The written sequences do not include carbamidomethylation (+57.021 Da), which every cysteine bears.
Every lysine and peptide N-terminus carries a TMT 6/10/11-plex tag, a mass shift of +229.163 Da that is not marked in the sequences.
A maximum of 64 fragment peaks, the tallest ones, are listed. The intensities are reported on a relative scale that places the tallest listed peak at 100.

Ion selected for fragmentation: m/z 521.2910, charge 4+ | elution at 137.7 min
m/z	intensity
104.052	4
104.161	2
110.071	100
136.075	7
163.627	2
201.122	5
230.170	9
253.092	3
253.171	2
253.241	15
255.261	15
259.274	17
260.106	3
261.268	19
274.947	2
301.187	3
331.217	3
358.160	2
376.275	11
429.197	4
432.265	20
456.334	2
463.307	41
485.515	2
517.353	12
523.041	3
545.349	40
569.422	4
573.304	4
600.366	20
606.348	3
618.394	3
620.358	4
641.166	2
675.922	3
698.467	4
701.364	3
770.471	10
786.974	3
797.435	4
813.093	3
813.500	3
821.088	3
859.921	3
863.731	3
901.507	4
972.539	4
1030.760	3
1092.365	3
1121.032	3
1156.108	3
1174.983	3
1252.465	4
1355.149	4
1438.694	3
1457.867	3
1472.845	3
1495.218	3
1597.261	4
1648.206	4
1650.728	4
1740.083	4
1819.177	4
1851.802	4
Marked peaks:
mz,ion
104.052,imm M
110.071,imm H
230.170,cleaved tag
253.092,HD internal
260.106,AMG internal
331.217,b1+
358.160,DLE internal
376.275,y1+
429.197,DLEA internal
432.265,b2+
463.307,y2+
517.353,a3+
545.349,b3+
600.366,y3+
770.471,y5+
797.435,b5+
901.507,y6+
972.539,y7+
Shortlist:
#1 TTIHDLEAAMGLHSK | 0.99
Molecular formula: C85[13C]8H154N22[15N]2O27S
Monoisotopic mass: 2081.1345 Da
Precursor error: +0.2 ppm
Matched intensity: 59%
Bond coverage: 10 of 14
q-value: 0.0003

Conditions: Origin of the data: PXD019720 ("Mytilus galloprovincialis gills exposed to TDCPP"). Taxonomy: Mytilus galloprovincialis. Sample details: run type: fraction series; material: gills; mixed conditions: control, solvent control (acetone) and TDCPP 10 µg/L at 7 and 28 days; extract: high pH reversed-phase peptide fraction; fraction: fraction 6. Proteins were proteolysed with trypsin. Note that the instrument was LTQ Orbitrap Elite.